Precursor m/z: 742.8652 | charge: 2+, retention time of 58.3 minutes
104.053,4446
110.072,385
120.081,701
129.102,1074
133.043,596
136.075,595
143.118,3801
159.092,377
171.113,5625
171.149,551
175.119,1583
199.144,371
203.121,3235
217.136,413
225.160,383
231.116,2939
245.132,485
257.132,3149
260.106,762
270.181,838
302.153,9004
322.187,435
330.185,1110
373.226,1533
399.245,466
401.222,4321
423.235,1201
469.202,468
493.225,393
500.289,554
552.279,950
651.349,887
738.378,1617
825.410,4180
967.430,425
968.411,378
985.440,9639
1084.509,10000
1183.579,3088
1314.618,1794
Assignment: AVMVVC[Carbamidomethyl]SSVETFR (confidence 0.99)
PTMs: carbamidomethylation on C6
Intensity explained: 90%
Cleavages seen: 11 of 12
Organism: Myxococcus xanthus
Residues the ladder does not order: A1-V2
Peak identities:
m/z 104.05: immonium M
m/z 120.08: immonium F
m/z 133.04: immonium C(cam)
m/z 143.12: a2
m/z 171.11: b2
m/z 171.15: int VV-CO
m/z 175.12: y1
m/z 199.14: int VV
m/z 203.12: int VM-CO
m/z 231.12: int VM
m/z 260.11: int VC[Carbamidomethyl]
m/z 302.15: b3
m/z 322.19: y2
m/z 330.19: int VMV
m/z 373.23: a4
m/z 401.22: b4
m/z 423.24: y3
m/z 493.23: y8(2+)
m/z 500.29: b5
m/z 552.28: y4
m/z 651.35: y5
m/z 738.38: y6
m/z 825.41: y7
m/z 967.43: y8-H2O
m/z 968.41: y8-NH3
m/z 985.44: y8
m/z 1084.51: y9
m/z 1183.58: y10
m/z 1314.62: y11

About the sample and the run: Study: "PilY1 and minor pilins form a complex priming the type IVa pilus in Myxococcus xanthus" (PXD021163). Sample source (organism): Myxococcus xanthus DK 1622. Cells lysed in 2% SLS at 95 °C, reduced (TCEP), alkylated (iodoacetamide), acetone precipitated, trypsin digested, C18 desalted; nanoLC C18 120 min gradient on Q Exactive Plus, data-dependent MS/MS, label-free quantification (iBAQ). Cleaved with trypsin.